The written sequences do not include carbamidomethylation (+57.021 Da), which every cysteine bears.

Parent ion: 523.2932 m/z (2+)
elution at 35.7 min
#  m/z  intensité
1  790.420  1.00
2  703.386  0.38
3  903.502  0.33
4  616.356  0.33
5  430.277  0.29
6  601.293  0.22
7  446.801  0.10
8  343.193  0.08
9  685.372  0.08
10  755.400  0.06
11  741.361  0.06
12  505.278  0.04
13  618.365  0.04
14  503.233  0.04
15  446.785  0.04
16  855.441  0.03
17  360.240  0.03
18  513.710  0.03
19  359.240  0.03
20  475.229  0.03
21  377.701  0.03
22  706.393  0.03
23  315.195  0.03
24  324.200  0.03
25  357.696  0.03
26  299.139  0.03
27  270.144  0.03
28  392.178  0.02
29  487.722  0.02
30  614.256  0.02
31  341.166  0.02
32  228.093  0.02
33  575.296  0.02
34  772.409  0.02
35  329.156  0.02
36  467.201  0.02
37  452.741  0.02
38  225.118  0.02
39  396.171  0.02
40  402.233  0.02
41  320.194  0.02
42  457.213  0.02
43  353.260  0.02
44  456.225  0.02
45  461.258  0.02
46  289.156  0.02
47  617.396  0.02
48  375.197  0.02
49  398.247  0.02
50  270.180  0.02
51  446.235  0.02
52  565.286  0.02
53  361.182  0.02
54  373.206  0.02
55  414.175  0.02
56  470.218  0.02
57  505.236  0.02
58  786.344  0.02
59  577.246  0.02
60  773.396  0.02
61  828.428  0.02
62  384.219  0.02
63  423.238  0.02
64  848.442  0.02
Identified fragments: 359.240 -> y3 +ALR, 430.277 -> y4 +A, 616.356 -> y5 +W, 703.386 -> y6 +S, 790.420 -> y7 +S, 903.502 -> y8 +I, 343.193 -> b4, 685.372 -> y6-18, 772.409 -> y7-18, 773.396 -> y7-17
Likeliest peptide: AAISSWAALR
Est. probability: 99%
Modifications: none
Chemical formula: C47H76N14O13
Calculated mass: 1044.5716 Da
Error: +0.2 ppm
From protein: NAD-specific glutamate dehydrogenase GdhZ (gdhZ, A0A0H3C571)
Position in protein: 1558-1567
Residues the ladder does not order: A8-R10

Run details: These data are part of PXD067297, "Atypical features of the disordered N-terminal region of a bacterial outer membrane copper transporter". Source species: Caulobacter vibrioides NA1000. Sample conditions: strain: NA1000; medium: PYE. Enzyme: trypsin. The instrument used was timsTOF Pro.